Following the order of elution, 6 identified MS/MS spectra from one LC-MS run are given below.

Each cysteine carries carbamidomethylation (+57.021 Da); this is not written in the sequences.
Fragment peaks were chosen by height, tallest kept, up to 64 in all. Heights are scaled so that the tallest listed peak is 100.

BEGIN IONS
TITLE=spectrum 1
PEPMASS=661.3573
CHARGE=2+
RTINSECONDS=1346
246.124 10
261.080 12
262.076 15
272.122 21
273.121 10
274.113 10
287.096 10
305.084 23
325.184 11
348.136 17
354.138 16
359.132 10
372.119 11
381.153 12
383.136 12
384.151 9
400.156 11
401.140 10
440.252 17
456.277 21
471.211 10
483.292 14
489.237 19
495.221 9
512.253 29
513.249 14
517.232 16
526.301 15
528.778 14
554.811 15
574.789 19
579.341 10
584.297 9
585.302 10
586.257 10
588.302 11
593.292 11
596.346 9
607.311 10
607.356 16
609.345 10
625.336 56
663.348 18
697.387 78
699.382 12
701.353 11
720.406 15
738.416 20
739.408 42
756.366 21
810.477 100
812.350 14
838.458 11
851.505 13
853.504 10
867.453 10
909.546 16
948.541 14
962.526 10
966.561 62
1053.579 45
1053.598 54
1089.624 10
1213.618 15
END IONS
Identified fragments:
512.253: y4
625.336: y5
738.416: y6
851.505: y7
272.122: b3
471.211: b5
584.297: b6
697.387: b7
810.477: b8
588.302: b11^2
495.221: y4-NH3
962.526: y8-NH3
Likeliest peptide: DVGAQILLHNNK [almost certain]
Mods: none

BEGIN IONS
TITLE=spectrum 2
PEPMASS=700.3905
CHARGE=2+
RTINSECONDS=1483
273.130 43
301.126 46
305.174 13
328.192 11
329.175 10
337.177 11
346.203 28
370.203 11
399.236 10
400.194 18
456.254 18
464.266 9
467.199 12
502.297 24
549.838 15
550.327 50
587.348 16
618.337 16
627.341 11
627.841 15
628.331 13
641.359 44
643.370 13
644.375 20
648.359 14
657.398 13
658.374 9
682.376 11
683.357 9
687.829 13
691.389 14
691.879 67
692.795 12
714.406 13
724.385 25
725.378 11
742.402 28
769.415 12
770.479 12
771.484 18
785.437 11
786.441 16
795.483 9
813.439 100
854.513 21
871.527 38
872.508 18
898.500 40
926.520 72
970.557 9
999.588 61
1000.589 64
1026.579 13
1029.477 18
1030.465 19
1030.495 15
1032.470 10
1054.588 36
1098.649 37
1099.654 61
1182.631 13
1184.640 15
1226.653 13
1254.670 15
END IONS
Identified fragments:
346.203: y3
587.348: y5
658.374: y6
399.236: b3
641.359: b5
742.402: b6
813.439: b7
926.520: b8
1054.588: b9
1182.631: b10
627.341: b11^2
328.192: y3-H2O
329.175: y3-NH3
456.254: y4-H2O
1226.653: y11-NH3
724.385: b6-H2O
725.378: b6-NH3
618.337: b11-H2O^2
714.406: a6
1026.579: a9
691.389: prec-H2O^2
691.879: prec-NH3^2
370.203: int LQQ
627.841: b11^2 13C
Likeliest peptide: RIELETALQQAK [almost certain]
Mods: none
Probably co-isolated: NWVQTLRPVSAK (2+), giving b2 301.126, b3 400.194, y6 657.398, y7 770.479, y8 871.527, y9 999.588, y10 1098.649

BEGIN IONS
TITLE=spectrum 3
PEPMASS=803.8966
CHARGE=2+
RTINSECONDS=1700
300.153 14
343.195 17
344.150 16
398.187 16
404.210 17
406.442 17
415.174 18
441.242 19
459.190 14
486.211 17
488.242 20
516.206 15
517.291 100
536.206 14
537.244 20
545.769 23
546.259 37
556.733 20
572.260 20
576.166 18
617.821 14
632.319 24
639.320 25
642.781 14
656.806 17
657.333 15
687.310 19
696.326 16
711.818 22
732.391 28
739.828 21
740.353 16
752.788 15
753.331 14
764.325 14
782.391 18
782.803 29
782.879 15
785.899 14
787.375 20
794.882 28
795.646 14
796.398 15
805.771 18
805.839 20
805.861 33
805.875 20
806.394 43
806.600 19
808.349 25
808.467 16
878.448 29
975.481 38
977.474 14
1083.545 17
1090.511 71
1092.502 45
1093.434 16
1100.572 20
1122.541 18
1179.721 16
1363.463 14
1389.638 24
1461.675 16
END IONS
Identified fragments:
404.210: y4
517.291: y5
632.319: y6
878.448: y8
639.320: y11^2
975.481: b8
488.242: b8^2
1090.511: b9
1389.638: b12
537.244: b9-NH3^2
794.882: prec-H2O^2
300.153: int DIA
415.174: int DIAD
Likeliest peptide: LTDRENFVDIADAK [highly likely]
Mods: none

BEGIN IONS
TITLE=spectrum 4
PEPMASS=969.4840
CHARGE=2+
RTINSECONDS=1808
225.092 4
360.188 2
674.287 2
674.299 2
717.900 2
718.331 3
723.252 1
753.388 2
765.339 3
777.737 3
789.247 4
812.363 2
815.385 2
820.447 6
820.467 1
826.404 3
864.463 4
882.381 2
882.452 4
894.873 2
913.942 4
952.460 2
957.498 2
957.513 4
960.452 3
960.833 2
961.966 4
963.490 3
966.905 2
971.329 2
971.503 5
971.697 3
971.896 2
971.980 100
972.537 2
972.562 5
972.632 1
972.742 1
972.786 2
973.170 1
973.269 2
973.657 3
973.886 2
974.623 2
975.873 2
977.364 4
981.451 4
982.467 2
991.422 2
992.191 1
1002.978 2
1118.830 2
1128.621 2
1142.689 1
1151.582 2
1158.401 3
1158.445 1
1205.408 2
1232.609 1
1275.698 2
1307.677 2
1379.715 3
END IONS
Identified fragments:
820.467: y7
957.513: y8
1379.715: y12
674.299: b6
882.381: b8
981.451: b9
882.452: b16^2
Likeliest peptide: KSDVEDHAVHLLFSANR [highly likely]
Mods: none

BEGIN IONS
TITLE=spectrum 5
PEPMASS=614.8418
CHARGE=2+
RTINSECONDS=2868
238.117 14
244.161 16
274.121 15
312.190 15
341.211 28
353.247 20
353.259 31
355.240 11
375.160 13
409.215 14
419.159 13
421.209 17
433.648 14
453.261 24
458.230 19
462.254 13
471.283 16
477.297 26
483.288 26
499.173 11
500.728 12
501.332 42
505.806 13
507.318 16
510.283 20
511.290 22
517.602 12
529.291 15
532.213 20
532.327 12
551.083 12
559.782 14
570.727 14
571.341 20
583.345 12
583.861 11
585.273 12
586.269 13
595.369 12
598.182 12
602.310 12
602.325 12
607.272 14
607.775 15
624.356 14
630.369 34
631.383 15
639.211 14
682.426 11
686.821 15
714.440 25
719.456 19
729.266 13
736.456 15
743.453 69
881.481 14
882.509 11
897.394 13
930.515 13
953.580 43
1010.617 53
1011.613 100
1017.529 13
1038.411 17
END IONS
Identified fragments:
501.332: y4
630.369: y5
743.453: y6
953.580: y8
477.297: y8^2
1010.617: y9
505.806: y9^2
Likeliest peptide: AM[+15.9949]GPILEILQK [highly likely]
Mods: oxidation on M2

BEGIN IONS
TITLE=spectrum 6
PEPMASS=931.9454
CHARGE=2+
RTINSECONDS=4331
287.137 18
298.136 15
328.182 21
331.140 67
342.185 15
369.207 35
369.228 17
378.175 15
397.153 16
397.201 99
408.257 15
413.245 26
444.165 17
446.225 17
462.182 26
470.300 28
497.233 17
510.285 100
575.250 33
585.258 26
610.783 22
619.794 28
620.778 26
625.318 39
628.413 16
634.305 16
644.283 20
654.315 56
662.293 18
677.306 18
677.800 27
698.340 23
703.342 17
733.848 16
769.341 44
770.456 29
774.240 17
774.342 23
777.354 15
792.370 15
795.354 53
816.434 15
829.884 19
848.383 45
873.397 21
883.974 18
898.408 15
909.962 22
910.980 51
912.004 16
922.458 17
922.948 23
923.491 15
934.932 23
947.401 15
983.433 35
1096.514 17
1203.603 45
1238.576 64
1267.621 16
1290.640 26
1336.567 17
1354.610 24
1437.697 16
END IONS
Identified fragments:
654.315: y6
769.341: y7
1238.576: y11
619.794: y11^2
677.306: y12^2
733.848: y13^2
298.136: b3
397.201: b4
510.285: b5
625.318: b6
497.233: y9-NH3^2
610.783: y11-H2O^2
1336.567: y12-NH3
922.948: prec-H2O^2
328.182: int VLD
342.185: int PML
Likeliest peptide: [-17.0265]-QSVVLDPMLQDGTFSSR [highly likely]
Mods: cyclisation to pyroglutamate on the N-terminus
Probably co-isolated: AVCMLSNTTAIAEAWAR (2+), giving b3 331.140, b4 462.182, b6 662.293, y6 703.342, y7 816.434, y11 1203.603, y12 1290.640

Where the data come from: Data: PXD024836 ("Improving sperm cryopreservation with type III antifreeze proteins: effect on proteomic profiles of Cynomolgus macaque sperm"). Experimental condition: organism: Macaca fascicularis; material: sperm. Enzyme used for proteolysis: trypsin. The instrument used was timsTOF Pro.